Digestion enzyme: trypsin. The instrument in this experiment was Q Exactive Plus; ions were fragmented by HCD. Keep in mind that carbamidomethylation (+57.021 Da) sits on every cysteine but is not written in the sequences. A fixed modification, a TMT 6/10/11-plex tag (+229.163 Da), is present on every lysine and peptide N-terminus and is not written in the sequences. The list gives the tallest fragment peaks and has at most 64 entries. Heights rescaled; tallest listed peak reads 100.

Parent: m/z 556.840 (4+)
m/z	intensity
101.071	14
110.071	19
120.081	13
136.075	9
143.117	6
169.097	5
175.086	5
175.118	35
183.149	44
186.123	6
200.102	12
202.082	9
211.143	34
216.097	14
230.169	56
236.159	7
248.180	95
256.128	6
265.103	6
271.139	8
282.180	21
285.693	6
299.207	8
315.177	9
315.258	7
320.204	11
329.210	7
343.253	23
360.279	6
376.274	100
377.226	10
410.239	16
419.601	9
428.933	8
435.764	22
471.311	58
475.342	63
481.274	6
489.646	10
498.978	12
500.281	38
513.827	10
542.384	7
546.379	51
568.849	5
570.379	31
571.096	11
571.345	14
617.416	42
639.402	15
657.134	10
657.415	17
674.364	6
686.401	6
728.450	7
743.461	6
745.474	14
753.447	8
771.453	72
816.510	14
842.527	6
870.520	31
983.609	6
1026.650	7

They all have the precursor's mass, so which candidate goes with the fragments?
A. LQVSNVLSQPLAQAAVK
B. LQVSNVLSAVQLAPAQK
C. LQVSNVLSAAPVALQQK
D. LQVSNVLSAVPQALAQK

LQVSNVLSQPLAQAAVK, choice A.

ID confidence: 0.99
Annotation:
mz,ion
101.071,immonium Q
183.149,int(PL-CO)
200.102,int(AQ)
202.082,int(SN)
211.143,int(PL)
216.097,int(SQ)
230.169,tag ion
271.139,int(AQA)
282.180,int(PLA)
315.258,a1
343.253,b1
376.274,y1
410.239,int(QPLA)
471.311,b2
475.342,y2
481.274,int(PLAQA)
513.827,y8++
542.384,a3
546.379,y3
570.379,b3
617.416,y4
639.402,b4-H2O
657.415,b4
728.450,y5-NH3
743.461,a5
745.474,y5
753.447,b5-H2O
771.453,b5
816.510,y6
842.527,a6
870.520,b6
983.609,b7
1026.650,y8